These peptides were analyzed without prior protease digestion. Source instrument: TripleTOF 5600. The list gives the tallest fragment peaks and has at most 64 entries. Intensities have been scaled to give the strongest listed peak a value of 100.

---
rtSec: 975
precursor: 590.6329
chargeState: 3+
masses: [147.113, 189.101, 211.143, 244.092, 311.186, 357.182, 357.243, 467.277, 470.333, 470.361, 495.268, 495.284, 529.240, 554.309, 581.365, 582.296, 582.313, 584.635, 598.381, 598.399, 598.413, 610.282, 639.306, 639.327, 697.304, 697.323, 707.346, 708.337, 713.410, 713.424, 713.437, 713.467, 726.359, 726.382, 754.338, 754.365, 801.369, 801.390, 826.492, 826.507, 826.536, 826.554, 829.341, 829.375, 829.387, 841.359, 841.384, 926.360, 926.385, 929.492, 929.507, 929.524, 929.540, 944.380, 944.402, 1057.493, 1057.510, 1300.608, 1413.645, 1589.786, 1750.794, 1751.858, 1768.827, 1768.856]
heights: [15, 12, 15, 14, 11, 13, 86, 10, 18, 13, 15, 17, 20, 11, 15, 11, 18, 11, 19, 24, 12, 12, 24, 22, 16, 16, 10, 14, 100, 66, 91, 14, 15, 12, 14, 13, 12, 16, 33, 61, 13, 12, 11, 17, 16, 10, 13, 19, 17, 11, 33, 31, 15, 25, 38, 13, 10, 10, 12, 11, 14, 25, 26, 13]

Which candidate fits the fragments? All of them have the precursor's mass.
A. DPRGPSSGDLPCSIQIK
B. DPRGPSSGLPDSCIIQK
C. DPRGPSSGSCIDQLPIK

Answer: C
Matched b and y fragment ions: 4 for A, 4 for B and 17 for C.

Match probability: 99%
Marked peaks:
ion	m/z
y3	357.243
y6	713.424
y7	826.507
y8	929.507
b10	944.380
y5	598.399
b11++	529.240
y4	470.333
b10-H2O	926.385
b7	697.323
y1	147.113
int PRGPS	495.268
a8	726.359
y5-NH3	581.365
b8	754.338
b11	1057.493
int IDQ	357.182
b9	841.384
b6	610.282
b14	1413.645
precursor-H2O+++	584.635
a6	582.296
int PRG	311.186
b13	1300.608
b14++	707.346